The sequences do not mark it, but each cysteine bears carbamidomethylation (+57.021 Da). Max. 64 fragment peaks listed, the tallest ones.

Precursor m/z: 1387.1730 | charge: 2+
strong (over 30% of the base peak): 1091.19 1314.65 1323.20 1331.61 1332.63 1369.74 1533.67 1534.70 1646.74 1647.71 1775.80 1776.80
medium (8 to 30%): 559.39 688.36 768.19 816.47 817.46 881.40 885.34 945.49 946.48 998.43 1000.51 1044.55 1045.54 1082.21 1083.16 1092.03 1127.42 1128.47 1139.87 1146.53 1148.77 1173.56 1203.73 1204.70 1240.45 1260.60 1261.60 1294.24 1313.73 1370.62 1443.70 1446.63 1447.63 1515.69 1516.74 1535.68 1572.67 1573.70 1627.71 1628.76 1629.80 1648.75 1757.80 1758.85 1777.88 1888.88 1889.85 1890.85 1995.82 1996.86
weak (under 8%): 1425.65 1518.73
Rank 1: GKVSYQDYEIEISDASEVEKEINK (confidence 0.90)
PTMs: none
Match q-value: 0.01
Observed mass: 2772.331 Da
Stretches of unproven order: G1-I12, S13-D14, A15-K24
Identified fragments: 998.43 -> y(17)(2+) or b(18)-H2O(2+), 1146.53 -> y(10), 1331.61 -> y(12)-NH3, 1332.63 -> y(12)-NH3 13C, 1425.65 -> b(12), 1443.70 -> y(13)-H2O, 1627.71 -> b(14), 1757.80 -> a(16), 1995.82 -> y(17) or b(18)-H2O

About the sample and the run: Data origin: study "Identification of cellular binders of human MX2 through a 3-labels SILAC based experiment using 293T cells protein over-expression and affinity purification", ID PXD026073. The material is from Homo sapiens. The sample: strain: 293T; material: cell lysate; extract: streptavidin affinity purification. Protein digestion was performed with trypsin. For these measurements the instrument was LTQ Orbitrap Velos. MS2 resolution: low (0.5 m/z tolerance).